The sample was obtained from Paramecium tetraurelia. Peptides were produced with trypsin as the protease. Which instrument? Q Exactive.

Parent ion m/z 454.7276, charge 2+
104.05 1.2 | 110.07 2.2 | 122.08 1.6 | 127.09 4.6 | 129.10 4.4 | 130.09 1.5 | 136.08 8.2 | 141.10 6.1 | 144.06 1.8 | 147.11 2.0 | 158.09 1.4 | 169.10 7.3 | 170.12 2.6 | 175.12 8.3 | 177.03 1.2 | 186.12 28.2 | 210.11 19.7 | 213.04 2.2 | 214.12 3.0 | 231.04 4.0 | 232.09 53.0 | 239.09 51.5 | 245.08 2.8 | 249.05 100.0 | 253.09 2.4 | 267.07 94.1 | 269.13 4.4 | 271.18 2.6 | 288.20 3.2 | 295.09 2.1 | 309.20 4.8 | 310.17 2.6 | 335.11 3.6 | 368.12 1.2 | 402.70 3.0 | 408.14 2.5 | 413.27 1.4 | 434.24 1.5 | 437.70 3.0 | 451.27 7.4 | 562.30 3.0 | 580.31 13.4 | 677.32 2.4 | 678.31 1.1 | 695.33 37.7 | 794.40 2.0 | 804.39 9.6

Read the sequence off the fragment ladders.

The 2+ precursor at m/z 454.7276 corresponds to a neutral mass of 907.441 Da.

Reading from the C-terminal end, the y series starts at water plus a proton (19.018):
y1 175.12: +156.10 = R
y2 288.20: +113.08 = L/I
y3 451.27: +163.07 = Y
y4 580.31: +129.04 = E
y5 695.33: +115.02 = D
y6 794.40: +99.07 = V
From the final y ion to the whole peptide (MH+): 114.05 = N

matched_peptide = NVDEYLR; calculated_mass = 907.440 Da. The steps do not tell L from I, so the letters chosen there are not shown by the ladders.

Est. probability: 0.99
Ions assigned: 136.08 (Imm-Y), 175.12 (y1), 186.12 (a2), 214.12 (b2), 271.18 (y2-17), 288.20 (y2), 408.14 (int DEY), 434.24 (y3-17), 451.27 (y3), 562.30 (y4-18), 580.31 (y4), 677.32 (y5-18), 678.31 (y5-17), 695.33 (y5), 794.40 (y6)